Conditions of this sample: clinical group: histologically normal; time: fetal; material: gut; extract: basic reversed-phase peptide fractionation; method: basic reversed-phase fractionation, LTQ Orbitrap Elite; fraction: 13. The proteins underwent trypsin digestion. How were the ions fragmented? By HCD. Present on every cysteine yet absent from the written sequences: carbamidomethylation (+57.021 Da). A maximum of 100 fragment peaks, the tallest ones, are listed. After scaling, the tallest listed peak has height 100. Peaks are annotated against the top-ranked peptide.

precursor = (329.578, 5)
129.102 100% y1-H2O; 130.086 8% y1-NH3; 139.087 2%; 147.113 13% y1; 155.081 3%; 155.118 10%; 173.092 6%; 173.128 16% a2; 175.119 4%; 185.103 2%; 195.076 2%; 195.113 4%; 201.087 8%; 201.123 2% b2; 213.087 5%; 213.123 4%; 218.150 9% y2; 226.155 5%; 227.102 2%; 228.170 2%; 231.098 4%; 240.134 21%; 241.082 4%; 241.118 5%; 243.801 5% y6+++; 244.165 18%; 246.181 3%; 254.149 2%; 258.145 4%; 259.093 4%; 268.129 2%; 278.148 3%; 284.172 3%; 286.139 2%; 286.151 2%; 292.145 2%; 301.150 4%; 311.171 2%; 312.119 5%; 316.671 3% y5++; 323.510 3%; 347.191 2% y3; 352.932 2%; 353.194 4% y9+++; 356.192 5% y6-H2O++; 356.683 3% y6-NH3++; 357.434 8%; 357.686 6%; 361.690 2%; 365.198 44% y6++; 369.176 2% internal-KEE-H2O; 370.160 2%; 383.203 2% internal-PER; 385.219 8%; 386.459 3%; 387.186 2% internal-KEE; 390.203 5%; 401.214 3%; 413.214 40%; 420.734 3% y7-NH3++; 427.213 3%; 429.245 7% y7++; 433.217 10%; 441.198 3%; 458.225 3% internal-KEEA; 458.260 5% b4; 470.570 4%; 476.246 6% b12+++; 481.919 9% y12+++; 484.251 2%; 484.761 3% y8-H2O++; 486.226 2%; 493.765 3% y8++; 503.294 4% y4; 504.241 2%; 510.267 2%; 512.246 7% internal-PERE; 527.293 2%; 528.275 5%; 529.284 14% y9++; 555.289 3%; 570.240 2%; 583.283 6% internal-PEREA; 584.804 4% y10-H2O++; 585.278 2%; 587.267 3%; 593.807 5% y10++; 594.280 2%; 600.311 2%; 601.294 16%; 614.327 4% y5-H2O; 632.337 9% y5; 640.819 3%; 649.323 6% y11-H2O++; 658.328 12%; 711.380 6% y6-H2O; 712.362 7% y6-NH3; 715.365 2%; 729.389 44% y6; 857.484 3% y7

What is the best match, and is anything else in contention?
#1 TVKEEAEKPEREAK - 0.99

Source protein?
Glucosidase 2 subunit beta (PRKCSH, P14314), residues 178 to 191.

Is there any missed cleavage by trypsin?
The chain stayed uncut after K3 and R11, which makes 2.

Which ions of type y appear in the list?
y1, y2, y3, y4, y5, y6, y7, y8, y9, y10 and y12.